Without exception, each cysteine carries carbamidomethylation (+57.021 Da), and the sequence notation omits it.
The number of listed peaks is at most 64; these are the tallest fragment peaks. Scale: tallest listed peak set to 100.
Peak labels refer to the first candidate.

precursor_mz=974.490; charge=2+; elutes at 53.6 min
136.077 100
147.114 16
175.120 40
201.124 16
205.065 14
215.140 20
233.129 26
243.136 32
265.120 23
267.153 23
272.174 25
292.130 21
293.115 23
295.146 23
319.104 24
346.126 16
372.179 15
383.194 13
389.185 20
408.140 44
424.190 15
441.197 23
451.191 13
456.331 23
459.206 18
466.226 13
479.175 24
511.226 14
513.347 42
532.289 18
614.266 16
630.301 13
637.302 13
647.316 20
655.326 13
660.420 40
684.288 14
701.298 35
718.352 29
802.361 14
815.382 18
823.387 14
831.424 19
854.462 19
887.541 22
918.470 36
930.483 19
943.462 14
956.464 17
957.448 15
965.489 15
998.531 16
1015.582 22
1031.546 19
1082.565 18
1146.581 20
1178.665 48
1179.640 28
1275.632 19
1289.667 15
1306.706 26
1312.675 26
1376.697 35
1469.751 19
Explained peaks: 175.120 y1, 215.140 a2, 243.136 b2, 272.174 y2, 346.126 int EES, 372.179 b3, 441.197 b4-H2O, 459.206 b4, 532.289 y4, 630.301 y5-NH3, 647.316 y5, 655.326 b6-H2O, 718.352 y6, 831.424 y7, 918.470 y8, 965.489 precursor-H2O^2, 1031.546 y9, 1146.581 y10, 1275.632 y11, 1312.675 y12-CH4SO, 1376.697 y12
Potential peptides: {"IEESITEDLSLADLM(+15.99)PR": "likely, 70%"}

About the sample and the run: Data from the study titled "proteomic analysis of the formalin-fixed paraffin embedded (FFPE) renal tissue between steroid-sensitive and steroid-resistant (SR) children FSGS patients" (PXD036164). The specimen is from Homo sapiens. FFPE sections deparaffinized (xylene, ethanol series), lysed/reduced/alkylated at 99°C, trypsin digested, C18 desalted; EASY-nLC 1200 C18 75 min gradient on Q Exactive HF-X, DDA, HCD. Conditions of this sample: material: kidney biopsy, formalin-fixed paraffin-embedded; clinical group: focal segmental glomerulosclerosis (children). The sample was digested using trypsin. Fragmented using HCD.